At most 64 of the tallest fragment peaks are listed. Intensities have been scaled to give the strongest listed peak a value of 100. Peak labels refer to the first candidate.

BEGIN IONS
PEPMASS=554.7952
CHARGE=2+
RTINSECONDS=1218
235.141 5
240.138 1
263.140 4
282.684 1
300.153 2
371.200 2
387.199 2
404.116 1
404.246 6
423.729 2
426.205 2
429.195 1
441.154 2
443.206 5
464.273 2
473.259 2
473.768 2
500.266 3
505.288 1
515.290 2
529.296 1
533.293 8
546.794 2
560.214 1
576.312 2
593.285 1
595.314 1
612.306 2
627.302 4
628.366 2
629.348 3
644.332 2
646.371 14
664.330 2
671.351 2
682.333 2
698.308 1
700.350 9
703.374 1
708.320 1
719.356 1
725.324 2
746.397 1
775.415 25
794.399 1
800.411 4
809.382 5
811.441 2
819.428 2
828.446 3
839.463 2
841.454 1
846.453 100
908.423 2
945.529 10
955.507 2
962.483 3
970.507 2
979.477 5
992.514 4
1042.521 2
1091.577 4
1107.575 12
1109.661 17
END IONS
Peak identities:
  846.45 y7
  775.42 y6
  646.37 y5
  945.53 y8
  533.29 y4
  404.25 y3
  235.14 a2
  263.14 b2
  828.45 y7-H2O
  962.48 b8
  629.35 y5-NH3
  500.27 internal EIEK
  515.29 y4-H2O
  576.31 b5
  300.15 internal VAE
  628.37 y5-H2O
  423.73 y7++
  473.26 y8++
Assignment: YVAEIEKEK (prob. 99%)
Modifications: none
Formula: C50H81N11O17
Cleavages seen: 7 of 8
From protein: Proteasome subunit alpha type-7 (PSMA7, O14818)
Taxon: Homo sapiens
Observed mass: 1107.576 Da

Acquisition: Material from Homo sapiens was analysed. Experimental condition: material: esophageal biopsy. Proteins were subjected to digestion with trypsin. The spectra were recorded on timsTOF Pro 2.